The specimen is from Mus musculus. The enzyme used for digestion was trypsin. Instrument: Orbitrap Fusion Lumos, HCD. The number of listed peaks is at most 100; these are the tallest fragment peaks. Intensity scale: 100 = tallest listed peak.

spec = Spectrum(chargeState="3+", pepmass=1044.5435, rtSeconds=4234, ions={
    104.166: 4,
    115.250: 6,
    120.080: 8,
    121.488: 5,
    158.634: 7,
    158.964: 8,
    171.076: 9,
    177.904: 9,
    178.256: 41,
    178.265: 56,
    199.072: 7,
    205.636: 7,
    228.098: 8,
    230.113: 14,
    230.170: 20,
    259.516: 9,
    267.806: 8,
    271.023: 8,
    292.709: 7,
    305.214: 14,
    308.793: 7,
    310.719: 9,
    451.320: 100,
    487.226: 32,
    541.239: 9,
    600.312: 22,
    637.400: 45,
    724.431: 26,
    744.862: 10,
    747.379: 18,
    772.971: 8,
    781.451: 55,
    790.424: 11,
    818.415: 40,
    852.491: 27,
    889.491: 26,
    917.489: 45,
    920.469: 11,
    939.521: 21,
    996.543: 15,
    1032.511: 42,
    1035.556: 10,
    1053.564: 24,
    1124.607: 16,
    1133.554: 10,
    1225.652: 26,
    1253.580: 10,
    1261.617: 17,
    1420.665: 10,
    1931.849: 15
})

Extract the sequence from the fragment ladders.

The neutral mass calculated from the precursor m/z 1044.5435 and charge 3+ is 3130.609 Da.

Beginning at water plus a proton (19.018), read the y ions from the C-terminus:
y1 451.320: +432.302 = K(+304.21)
y2 637.400: +186.080 = W
y3 724.431: +87.031 = S
y4 781.451: +57.020 = G
y5 852.491: +71.040 = A
y6 939.521: +87.030 = S
y7 996.543: +57.022 = G
y8 1053.564: +57.021 = G
y9 1124.607: +71.043 = A
y10 1225.652: +101.045 = T
Final y -> MH+: 1905.96 = an unread stretch

b-ion ladder, read starting at the N-terminus, from a single proton (1.007):
b? 487.226: +486.219 = an unread stretch
b? 600.312: +113.086 = L/I
b? 747.379: +147.067 = F
b? 818.415: +71.036 = A
b? 917.489: +99.074 = V
b? 1032.511: +115.022 = D
b? 1133.554: +101.043 = T
b? 1261.617: +128.063 = Q

From b 1261.617, y 1225.652 and the neutral mass: 645.35 = an unread stretch

Reading, N- to C-terminus: <486.219>LFAVDTQ<645.35>TAGGSAGSWK[TMTpro] (unresolved stretches are given as masses). Leu and Ile weigh the same, so both are written L.

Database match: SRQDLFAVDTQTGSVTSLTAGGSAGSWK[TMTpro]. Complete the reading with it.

486.219 Da is SRQD, whose residues add up to 486.219.
645.35 Da is TGSVTSL, whose residues add up to 645.333.
Whole peptide: calculated 3130.586 Da, measured 3130.609.

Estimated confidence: 0.90
Peak labels: y1 at 451.320, y2 at 637.400, y3 at 724.431, y4 at 781.451, y5 at 852.491, y6 at 939.521, y7 at 996.543, y8 at 1053.564, y9 at 1124.607, y10 at 1225.652, b4 at 487.226, b5 at 600.312, b6 at 747.379, b7 at 818.415, b8 at 917.489, b9 at 1032.511, b10 at 1133.554, b11 at 1261.617, y8-H2O at 1035.556, b14-H2O^2+ at 744.862, a7 at 790.424, a8 at 889.491, int. TQ at 230.113, immonium F at 120.080, intact tag at 305.214